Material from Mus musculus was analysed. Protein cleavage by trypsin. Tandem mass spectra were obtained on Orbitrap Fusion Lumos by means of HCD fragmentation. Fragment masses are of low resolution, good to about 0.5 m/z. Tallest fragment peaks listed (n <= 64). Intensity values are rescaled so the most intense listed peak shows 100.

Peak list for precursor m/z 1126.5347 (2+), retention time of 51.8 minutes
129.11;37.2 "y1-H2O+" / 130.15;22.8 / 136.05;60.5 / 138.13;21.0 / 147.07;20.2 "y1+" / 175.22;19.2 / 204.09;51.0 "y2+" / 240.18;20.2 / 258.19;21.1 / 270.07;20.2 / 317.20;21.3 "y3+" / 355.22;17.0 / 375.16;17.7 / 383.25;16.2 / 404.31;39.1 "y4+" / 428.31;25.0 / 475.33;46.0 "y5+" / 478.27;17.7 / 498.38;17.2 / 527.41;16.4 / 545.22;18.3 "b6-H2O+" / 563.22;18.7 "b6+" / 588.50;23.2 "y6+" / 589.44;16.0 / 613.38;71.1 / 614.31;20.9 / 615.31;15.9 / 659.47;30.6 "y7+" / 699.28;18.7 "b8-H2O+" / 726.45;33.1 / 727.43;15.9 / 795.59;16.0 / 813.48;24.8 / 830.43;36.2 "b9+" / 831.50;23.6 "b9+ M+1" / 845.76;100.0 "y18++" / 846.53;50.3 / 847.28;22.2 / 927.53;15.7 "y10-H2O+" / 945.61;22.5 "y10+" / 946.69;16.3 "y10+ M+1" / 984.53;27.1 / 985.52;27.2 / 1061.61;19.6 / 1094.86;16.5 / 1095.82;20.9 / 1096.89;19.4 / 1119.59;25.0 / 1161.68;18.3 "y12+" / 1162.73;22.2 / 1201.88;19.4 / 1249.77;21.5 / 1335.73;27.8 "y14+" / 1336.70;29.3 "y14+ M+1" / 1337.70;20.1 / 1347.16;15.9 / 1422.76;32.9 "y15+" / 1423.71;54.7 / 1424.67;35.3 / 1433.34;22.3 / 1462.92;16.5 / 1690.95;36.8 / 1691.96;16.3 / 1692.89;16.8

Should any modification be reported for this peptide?
No.

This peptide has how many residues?
A total of 24 residues.

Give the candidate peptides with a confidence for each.
#1 TSGSDDPGLSSSTDSAQALASLGK | 99%

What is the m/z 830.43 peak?
m/z 830.43, ion b9+, the first 9 residues (TSGSDDPGL), charge 1+.

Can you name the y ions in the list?
y1, y2, y3, y4, y5, y6, y7, y10, y12, y14, y15 and y18.

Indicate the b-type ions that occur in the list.
b6 and b9.

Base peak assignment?
The ion y18++ gives the peak at m/z 845.76; it corresponds to the last 18 residues (PGLSSSTDSAQALASLGK), charge 2+.